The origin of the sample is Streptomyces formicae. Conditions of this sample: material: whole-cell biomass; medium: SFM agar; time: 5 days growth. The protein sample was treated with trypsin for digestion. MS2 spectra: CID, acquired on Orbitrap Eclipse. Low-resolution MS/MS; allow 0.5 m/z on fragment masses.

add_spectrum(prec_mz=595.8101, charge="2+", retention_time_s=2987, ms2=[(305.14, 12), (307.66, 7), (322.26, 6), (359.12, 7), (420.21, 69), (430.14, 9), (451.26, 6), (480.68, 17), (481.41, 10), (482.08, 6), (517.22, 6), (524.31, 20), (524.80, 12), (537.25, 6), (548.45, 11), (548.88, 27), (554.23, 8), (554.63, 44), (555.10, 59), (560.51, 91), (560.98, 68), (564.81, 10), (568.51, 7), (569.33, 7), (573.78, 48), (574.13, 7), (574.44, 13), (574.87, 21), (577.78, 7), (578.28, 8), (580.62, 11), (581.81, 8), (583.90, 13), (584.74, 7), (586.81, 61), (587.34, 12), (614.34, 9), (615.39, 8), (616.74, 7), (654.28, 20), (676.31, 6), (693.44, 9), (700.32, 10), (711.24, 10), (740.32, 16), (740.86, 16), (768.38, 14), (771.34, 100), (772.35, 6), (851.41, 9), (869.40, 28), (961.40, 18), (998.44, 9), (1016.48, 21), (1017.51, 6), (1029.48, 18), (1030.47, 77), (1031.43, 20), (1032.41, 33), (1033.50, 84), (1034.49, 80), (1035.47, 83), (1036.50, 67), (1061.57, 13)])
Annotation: 771.34 (y(7)); 420.21 (b(1)); 586.81 (p-H2O^2); 869.40 (b(6)); 1016.48 (b(7)); 654.28 (b(3)); 740.32 (a(5)); 768.38 (b(5)); 305.14 (y(2)-NH3); 700.32 (y(6)); 711.24 (b(4)); 851.41 (b(6)-H2O); 998.44 (b(7)-H2O); 1017.51 (b(7) 13C); 322.26 (y(2)); 537.25 (y(5)); 772.35 (y(7) 13C)
Peptide: [+304.2071]-DAYGGTFR, probability 0.99
Molecular formula: C47[13C]7H80N12[15N]2O16; Calculated mass: 1189.6052 Da; Mass error: +0.4 ppm; Share of listed intensity explained: 26%; Backbone bonds with an ion: 7 of 7; Measured neutral mass: 1189.606 Da